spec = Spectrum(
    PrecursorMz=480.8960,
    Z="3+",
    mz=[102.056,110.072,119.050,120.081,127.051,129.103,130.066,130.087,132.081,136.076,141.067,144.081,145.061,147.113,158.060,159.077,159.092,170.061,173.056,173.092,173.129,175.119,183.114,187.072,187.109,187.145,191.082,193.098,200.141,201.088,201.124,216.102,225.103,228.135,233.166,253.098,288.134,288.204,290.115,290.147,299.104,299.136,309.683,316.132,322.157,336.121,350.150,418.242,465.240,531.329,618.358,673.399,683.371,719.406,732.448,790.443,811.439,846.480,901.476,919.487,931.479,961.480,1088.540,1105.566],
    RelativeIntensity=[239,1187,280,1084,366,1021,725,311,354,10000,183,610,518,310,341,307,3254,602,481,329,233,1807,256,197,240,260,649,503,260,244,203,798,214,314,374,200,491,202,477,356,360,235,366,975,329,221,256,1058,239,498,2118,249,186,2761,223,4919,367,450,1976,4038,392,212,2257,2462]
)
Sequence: DGYWEATSIKDR (0.99)
Modified residues: none
Bond coverage: 10 of 11
Residues whose order the peaks leave open: D1-G2
What each peak is: 175.119 (y1), 290.147 (y2), 418.242 (y3), 531.329 (y4), 618.358 (y5), 309.683 (y5^2), 719.406 (y6), 790.443 (y7), 919.487 (y8), 1105.566 (y9), 173.056 (b2), 336.121 (b3), 901.476 (y8-H2O), 1088.540 (y9-NH3), 145.061 (a2), 173.092 (AT internal), 173.129 (SI-CO internal), 183.114 (SI-H2O internal), 201.088 (EA internal), 201.124 (SI internal), 288.134 (WE-CO internal), 316.132 (WE internal), 322.157 (YW-CO internal), 350.150 (YW internal), 102.056 (immonium E), 136.076 (immonium Y), 159.092 (immonium W)

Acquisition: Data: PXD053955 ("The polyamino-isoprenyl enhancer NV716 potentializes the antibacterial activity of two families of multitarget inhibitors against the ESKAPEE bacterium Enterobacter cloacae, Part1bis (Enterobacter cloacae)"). Organism of origin: Enterobacter cloacae. The sample: strain: ATCC 23355; material: cell lysate; extract: streptavidin enrichment of click-labelled proteins. Proteolysis: trypsin. MS/MS acquired on Q Exactive Plus. These are deconvoluted peaks, so an ion of higher charge, the precursor included, can appear at its 1+ m/z.